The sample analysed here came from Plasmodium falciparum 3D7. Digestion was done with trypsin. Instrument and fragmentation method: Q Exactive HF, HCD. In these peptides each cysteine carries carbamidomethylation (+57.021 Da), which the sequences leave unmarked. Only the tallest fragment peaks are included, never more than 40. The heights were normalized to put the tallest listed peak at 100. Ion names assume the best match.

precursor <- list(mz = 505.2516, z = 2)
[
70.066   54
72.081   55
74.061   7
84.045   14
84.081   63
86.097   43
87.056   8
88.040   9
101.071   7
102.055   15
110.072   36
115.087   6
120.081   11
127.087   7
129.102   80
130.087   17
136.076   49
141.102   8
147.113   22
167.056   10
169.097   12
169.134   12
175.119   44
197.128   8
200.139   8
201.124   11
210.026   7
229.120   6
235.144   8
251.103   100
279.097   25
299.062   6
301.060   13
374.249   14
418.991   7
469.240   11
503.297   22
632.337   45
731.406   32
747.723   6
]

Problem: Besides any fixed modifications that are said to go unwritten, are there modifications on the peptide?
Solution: Modifications to report: none.

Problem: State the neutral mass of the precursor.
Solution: It is 1008.489 Da, since (m/z − 1.00728) × 2 gives that value.

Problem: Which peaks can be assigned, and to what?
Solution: imm(V) 72.081; imm(E-H2O) 84.045; imm(K-NH3) 84.081; a1 88.040; imm(E) 102.055; imm(Y) 136.076; y1 175.119; int(AK) 200.139; int(VE-CO) 201.124; int(VE) 229.120; a2 251.103; b2 279.097; y3 374.249; y4 503.297; y5 632.337; y6 731.406

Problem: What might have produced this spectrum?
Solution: DYVEEAKR
Confidence: 0.99